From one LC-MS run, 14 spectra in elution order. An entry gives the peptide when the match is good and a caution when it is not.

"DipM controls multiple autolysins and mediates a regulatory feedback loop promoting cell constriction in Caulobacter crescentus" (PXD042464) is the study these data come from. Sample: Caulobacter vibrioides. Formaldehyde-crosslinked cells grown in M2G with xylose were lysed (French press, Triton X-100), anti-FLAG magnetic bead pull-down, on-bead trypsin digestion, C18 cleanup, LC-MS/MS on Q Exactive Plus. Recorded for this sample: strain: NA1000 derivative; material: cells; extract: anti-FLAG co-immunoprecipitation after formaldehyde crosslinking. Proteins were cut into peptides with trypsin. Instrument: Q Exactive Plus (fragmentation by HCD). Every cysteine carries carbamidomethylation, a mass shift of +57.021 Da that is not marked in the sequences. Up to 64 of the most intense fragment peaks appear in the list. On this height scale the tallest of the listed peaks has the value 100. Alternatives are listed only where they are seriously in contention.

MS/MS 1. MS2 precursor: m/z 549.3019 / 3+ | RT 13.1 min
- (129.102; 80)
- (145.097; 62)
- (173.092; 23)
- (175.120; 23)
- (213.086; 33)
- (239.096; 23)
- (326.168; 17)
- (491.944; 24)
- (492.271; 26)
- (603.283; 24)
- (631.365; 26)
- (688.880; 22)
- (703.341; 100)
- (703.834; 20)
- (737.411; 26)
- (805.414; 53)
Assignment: ATPDLSKKPEKFER, very likely
Modifications: none | Intensity explained: 49% | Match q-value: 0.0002 | Neutral mass: 1644.884 Da
Ions assigned: 145.097 (a2); 173.092 (b2); 175.120 (y1); 213.086 (int. PD); 326.168 (int. PDL); 631.365 (y10++); 688.880 (y11++); 737.411 (y12++); 805.414 (y6)

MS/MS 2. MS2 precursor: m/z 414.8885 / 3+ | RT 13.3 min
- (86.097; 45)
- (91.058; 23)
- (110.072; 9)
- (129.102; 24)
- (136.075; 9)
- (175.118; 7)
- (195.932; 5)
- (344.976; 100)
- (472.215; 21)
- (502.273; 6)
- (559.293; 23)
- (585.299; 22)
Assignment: ARDEIVGNNVR, near certain
Modifications: none | Intensity explained: 42% | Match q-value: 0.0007 | Neutral mass: 1241.644 Da
Ions assigned: 86.097 (immonium L/I); 175.118 (y1); 472.215 (b4); 502.273 (y4); 559.293 (y5); 585.299 (b5)

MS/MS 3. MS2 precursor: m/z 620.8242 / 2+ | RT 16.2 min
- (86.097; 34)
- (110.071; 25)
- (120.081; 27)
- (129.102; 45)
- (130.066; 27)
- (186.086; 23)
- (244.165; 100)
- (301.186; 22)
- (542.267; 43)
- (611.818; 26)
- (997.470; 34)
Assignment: RAAQDPAWTPK, toss-up
Neutral mass: 1239.634 Da
Ions assigned: 129.102 (y1-H2O); 244.165 (y2); 542.267 (b5); 611.818 (precursor-H2O++); 997.470 (b9)

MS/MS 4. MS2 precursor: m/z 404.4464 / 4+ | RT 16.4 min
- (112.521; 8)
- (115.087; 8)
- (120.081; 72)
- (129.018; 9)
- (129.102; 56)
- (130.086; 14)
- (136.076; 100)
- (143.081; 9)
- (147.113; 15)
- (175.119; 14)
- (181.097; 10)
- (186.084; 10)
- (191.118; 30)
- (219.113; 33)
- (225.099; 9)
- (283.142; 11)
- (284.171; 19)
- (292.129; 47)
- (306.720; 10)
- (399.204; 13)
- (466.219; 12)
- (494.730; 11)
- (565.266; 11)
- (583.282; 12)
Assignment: AFYQVGAASHSPDHK, very likely
Modifications: none | Intensity explained: 89% | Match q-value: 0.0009 | Neutral mass: 1613.756 Da
Ions assigned: 115.087 (int. AA-CO); 120.081 (immonium F); 129.102 (y1-H2O); 130.086 (y1-NH3); 136.076 (immonium Y); 143.081 (int. AA); 147.113 (y1); 191.118 (a2); 219.113 (b2); 225.099 (int. SH); 283.142 (y5-H2O++); 284.171 (y2); 292.129 (int. YQ); 399.204 (y3); 466.219 (y13+++); 494.730 (y10-H2O++); 565.266 (y5-H2O); 583.282 (y5)

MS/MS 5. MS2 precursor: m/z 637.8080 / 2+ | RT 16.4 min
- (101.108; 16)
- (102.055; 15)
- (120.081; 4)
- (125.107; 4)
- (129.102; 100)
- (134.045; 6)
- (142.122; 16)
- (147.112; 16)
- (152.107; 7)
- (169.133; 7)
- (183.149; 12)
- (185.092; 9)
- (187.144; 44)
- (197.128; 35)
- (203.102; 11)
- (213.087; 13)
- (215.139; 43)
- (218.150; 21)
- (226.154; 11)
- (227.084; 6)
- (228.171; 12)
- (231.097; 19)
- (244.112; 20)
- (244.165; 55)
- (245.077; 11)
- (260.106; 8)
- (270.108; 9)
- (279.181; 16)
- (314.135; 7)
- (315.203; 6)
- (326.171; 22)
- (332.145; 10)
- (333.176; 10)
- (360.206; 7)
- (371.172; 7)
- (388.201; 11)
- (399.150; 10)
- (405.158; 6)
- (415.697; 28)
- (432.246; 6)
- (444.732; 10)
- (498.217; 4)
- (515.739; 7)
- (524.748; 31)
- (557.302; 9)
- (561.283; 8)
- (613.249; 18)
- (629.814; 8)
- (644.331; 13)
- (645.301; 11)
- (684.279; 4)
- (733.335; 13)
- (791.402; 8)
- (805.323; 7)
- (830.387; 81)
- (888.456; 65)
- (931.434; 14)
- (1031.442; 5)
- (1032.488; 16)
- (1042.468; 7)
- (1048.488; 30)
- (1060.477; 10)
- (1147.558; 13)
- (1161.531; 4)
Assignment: LTETPGDEVDAK, near certain
Modifications: none | Intensity explained: 51% | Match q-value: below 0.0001 | Neutral mass: 1273.601 Da
Ions assigned: 101.108 (immonium K); 102.055 (immonium E); 129.102 (y1-H2O); 147.112 (y1); 187.144 (a2); 197.128 (b2-H2O); 215.139 (b2); 218.150 (y2); 270.108 (int. PGD); 314.135 (int. TET-H2O); 326.171 (b3-H2O); 332.145 (int. TET); 333.176 (y3); 399.150 (int. PGDE); 415.697 (y8++); 432.246 (y4); 498.217 (int. PGDEV); 561.283 (y5); 613.249 (int. PGDEVD); 733.335 (y7); 830.387 (y8); 931.434 (y9); 1042.468 (y10-H2O); 1060.477 (y10); 1161.531 (y11)

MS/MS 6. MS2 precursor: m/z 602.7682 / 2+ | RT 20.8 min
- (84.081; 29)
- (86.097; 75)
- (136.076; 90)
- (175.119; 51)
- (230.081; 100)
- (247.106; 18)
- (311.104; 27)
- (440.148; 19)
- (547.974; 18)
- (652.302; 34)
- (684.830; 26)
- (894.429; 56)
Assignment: YM[+15.9949]EIGAYEGR, very likely
Modifications: oxidation on M2 | Intensity explained: 68% | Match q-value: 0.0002 | Neutral mass: 1203.522 Da
Ions assigned: 86.097 (immonium L/I); 136.076 (immonium Y); 175.119 (y1); 247.106 (b2-CH4SO); 311.104 (b2); 440.148 (b3); 652.302 (y6); 894.429 (y8)

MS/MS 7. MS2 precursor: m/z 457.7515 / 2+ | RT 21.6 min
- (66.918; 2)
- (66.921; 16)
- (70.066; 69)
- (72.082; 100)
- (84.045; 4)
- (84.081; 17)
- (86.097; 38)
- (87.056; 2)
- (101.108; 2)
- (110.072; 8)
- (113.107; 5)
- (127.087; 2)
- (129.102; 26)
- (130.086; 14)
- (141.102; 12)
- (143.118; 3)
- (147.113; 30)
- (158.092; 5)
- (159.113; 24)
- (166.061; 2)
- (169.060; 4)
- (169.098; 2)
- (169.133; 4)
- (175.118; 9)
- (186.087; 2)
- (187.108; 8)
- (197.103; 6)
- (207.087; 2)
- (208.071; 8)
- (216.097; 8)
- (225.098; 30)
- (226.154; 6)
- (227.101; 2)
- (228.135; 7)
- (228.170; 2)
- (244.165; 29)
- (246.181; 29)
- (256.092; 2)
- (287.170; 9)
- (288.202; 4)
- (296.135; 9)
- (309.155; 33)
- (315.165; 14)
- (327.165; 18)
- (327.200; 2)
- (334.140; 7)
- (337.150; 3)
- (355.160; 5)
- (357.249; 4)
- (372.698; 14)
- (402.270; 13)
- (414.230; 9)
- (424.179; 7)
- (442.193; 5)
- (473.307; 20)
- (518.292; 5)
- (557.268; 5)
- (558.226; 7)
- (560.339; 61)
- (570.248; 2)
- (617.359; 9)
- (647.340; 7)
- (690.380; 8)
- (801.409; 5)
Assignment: [-17.0265]-QGSVSAGVVK, near certain
Modifications: cyclisation to pyroglutamate on the N-terminus | Intensity explained: 48% | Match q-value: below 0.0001 | Neutral mass: 913.488 Da
Ions assigned: 72.082 (immonium V); 84.045 (a1); 84.081 (immonium K-NH3); 101.108 (immonium K); 129.102 (y1-H2O); 130.086 (y1-NH3); 147.113 (y1); 169.060 (b2); 216.097 (int. SAG); 228.135 (int. AGV); 228.170 (y2-H2O); 246.181 (y2); 256.092 (b3); 315.165 (int. VSAG); 327.165 (a4); 327.200 (int. AGVV); 337.150 (b4-H2O); 355.160 (b4); 402.270 (y4); 424.179 (b5-H2O); 442.193 (b5); 473.307 (y5); 560.339 (y6); 570.248 (b7)
Probable second peptide in the scan: SHAFDLPK (2+, m/z 457.74): 225.098 (b2); 244.165 (y2); 296.135 (b3); 357.249 (y3); 558.226 (b5); 690.380 (y6)

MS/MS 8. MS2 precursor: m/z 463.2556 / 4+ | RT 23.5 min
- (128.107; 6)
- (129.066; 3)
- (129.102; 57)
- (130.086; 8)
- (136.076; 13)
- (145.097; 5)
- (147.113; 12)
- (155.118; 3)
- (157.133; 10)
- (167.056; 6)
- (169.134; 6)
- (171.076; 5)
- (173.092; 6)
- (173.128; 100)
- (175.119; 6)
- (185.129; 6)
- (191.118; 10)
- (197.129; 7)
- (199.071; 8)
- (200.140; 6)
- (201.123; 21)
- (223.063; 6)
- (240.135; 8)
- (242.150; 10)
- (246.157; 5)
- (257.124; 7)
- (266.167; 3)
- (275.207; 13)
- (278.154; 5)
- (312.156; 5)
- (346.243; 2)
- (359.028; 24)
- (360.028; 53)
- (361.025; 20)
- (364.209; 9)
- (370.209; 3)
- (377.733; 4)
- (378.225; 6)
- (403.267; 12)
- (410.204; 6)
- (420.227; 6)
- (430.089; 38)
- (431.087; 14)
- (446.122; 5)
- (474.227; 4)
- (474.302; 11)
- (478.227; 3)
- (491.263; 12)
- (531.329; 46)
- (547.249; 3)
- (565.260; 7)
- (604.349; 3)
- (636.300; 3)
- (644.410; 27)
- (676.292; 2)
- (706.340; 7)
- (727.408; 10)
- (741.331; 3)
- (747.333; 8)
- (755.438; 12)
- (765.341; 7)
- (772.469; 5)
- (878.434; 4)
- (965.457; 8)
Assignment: TVEKDGYTALQLGAGAKK, near certain
Modifications: none | Intensity explained: 56% | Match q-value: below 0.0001 | Neutral mass: 1848.993 Da
Ions assigned: 129.066 (int. GA); 129.102 (y1-H2O); 130.086 (y1-NH3); 136.076 (immonium Y); 145.097 (int. TA-CO); 147.113 (y1); 157.133 (int. AL-CO); 173.092 (int. TA); 173.128 (a2); 185.129 (int. AL); 200.140 (int. AK); 201.123 (b2); 242.150 (int. LQ); 257.124 (int. GAGA); 266.167 (y6++); 275.207 (y2); 312.156 (b3-H2O); 346.243 (y3); 370.209 (int. QLGA); 378.225 (y8-NH3++); 403.267 (y4); 474.227 (b9-H2O++); 474.302 (y5); 531.329 (y6); 644.410 (y7); 755.438 (y8-NH3); 772.469 (y8); 965.457 (b9)

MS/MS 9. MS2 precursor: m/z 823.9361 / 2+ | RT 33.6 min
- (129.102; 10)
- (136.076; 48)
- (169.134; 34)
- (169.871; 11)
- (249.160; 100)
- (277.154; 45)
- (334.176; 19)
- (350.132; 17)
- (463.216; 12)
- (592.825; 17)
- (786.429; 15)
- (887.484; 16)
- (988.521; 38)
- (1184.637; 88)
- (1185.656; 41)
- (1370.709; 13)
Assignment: LYGEPVTTGPEVVSAK, very likely
Modifications: none | Intensity explained: 84% | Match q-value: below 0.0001 | Neutral mass: 1645.858 Da
Ions assigned: 129.102 (y1-H2O); 136.076 (immonium Y); 249.160 (a2); 277.154 (b2); 334.176 (b3); 350.132 (int. YGE); 463.216 (b4); 592.825 (y12++); 786.429 (y8); 887.484 (y9); 988.521 (y10); 1184.637 (y12); 1370.709 (y14)

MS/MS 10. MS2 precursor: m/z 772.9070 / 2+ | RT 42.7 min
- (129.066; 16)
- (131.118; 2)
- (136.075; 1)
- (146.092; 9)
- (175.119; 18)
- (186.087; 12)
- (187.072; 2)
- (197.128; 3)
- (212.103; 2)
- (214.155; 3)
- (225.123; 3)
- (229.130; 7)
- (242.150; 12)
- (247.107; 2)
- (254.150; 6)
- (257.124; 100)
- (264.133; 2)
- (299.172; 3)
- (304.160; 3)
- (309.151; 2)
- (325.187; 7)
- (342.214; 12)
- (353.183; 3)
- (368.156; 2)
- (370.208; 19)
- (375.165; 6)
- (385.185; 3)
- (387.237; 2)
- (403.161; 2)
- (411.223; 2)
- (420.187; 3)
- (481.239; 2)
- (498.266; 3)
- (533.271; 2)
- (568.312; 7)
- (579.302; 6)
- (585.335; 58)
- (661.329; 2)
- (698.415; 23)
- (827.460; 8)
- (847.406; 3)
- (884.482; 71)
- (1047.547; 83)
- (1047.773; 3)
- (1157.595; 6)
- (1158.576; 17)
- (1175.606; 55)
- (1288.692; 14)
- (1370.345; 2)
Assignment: AGQIQYGEIPALER, near certain
Modifications: none | Intensity explained: 90% | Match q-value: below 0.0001 | Neutral mass: 1543.799 Da
Ions assigned: 129.066 (b2); 136.075 (immonium Y); 175.119 (y1); 186.087 (int. GQ); 187.072 (int. GE); 214.155 (int. QI-CO); 229.130 (a3); 242.150 (int. QI); 257.124 (b3); 299.172 (int. GQI); 304.160 (y2); 342.214 (a4); 353.183 (b4-NH3); 370.208 (b4); 411.223 (int. EIPA); 481.239 (b5-NH3); 498.266 (b5); 533.271 (int. QIQY); 568.312 (y5-NH3); 579.302 (y10-H2O++); 585.335 (y5); 661.329 (b6); 698.415 (y6); 827.460 (y7); 884.482 (y8); 1047.547 (y9); 1157.595 (y10-H2O); 1158.576 (y10-NH3); 1175.606 (y10); 1288.692 (y11)

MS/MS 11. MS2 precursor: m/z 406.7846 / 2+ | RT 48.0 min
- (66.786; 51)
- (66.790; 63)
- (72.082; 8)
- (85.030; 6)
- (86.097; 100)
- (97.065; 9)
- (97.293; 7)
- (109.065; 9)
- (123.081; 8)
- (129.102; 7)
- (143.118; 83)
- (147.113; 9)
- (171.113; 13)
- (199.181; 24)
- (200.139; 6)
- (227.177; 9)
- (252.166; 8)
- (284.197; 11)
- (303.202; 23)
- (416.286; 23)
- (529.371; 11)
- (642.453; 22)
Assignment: GLLIIGVK, near certain
Modifications: none | Intensity explained: 67% | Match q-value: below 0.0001 | Neutral mass: 811.555 Da
Ions assigned: 72.082 (immonium V); 86.097 (immonium L/I); 129.102 (y1-H2O); 143.118 (a2); 147.113 (y1); 171.113 (b2); 199.181 (int. LL-CO); 227.177 (int. LL); 284.197 (b3); 303.202 (y3); 416.286 (y4); 529.371 (y5); 642.453 (y6)

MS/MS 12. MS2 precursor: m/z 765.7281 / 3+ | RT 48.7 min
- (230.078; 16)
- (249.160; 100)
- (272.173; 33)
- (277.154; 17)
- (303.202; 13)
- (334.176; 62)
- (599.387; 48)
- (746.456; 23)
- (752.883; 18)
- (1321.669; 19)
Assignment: IYGLDNVQAGEM[+15.9949]LEFPKAGVK, very likely
Modifications: oxidation on M12 | Intensity explained: 85% | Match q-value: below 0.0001 | Neutral mass: 2294.162 Da
Ions assigned: 230.078 (int. DN); 249.160 (a2); 277.154 (b2); 303.202 (y3); 334.176 (b3); 599.387 (y6); 746.456 (y7); 1321.669 (y12)

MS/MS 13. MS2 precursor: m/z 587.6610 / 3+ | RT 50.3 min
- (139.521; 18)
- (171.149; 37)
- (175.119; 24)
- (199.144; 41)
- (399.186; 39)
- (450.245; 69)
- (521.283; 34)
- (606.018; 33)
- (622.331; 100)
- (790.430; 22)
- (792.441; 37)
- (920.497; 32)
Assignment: VVITGGGSGIGAGLTAGFAR, very likely
Modifications: none | Intensity explained: 77% | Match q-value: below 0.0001 | Neutral mass: 1759.961 Da
Ions assigned: 171.149 (a2); 175.119 (y1); 199.144 (b2); 450.245 (y4); 521.283 (y5); 622.331 (y6); 792.441 (y8); 920.497 (y10)

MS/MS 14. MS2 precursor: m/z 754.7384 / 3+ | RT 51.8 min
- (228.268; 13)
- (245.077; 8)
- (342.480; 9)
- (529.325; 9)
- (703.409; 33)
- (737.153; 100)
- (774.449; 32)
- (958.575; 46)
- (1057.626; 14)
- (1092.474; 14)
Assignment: EDIKEAYAGDIVALAGLKETR, very likely
Modifications: none | Intensity explained: 56% | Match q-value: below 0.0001 | Neutral mass: 2261.193 Da
Ions assigned: 245.077 (b2); 529.325 (y10++); 703.409 (y6); 774.449 (y7); 958.575 (y9); 1057.626 (y10); 1092.474 (b10)